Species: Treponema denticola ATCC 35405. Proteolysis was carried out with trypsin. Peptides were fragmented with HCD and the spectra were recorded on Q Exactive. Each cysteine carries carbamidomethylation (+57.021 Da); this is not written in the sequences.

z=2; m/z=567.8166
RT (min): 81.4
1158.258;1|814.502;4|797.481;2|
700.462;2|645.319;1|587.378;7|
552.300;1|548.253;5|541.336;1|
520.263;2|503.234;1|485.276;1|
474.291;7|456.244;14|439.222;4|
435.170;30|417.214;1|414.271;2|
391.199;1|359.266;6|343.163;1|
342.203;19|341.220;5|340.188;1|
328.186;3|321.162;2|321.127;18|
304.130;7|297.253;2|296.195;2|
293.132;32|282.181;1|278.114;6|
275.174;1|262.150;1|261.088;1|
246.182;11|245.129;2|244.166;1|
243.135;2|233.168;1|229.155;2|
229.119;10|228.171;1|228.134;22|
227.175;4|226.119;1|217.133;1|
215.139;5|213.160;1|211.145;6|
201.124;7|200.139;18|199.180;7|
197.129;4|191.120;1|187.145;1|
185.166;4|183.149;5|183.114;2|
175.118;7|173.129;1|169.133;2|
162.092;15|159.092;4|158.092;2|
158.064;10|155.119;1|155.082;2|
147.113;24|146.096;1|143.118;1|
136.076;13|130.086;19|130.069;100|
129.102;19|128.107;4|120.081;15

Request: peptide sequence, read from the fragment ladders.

From precursor m/z 567.8166 and charge 2+, the neutral mass comes to 1133.619 Da.

In the y series, reading runs from the C-terminus and begins at water plus a proton (19.018):
y1 147.113: +128.095 = K
y2 246.182: +99.069 = V
y3 359.266: +113.084 = L/I
y4 474.291: +115.025 = D
y5 587.378: +113.087 = L/I
y6 700.462: +113.084 = L/I
y7 814.502: +114.040 = N
From the last y ion to the whole peptide (MH+): 320.12 = a gap (residues unknown)

From the N-terminus, the b series, with one proton (1.007) as its origin:
b1 158.064: +157.057 = M with the terminal +26.02
b2 321.127: +163.063 = Y
b3 435.170: +114.043 = N
b4 548.253: +113.083 = L/I

The peptide [Delta:H(2)C(2)]-MYNIIDLVK is the match, with a theoretical mass of 1133.615 Da. The mass differences alone cannot distinguish L from I.

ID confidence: probable, 90%
Matched peaks:
147.113  y1
246.182  y2
359.266  y3
474.291  y4
587.378  y5
700.462  y6
814.502  y7
158.064  b1
321.127  b2
435.170  b3
548.253  b4
129.102  y1-H2O
130.086  y1-NH3
228.171  y2-H2O
229.155  y2-NH3
797.481  y7-NH3
130.069  a1
293.132  a2
520.263  a4
185.166  LV-CO internal
199.180  II-CO internal
200.139  NI-CO internal
201.124  ID-CO internal
213.160  LV internal
227.175  II internal
228.134  NI internal
229.119  ID internal
278.114  YN internal
328.186  DLV internal
341.220  NII internal
342.203  IID internal
391.199  YNI internal
456.244  NIID internal
136.076  Imm-Y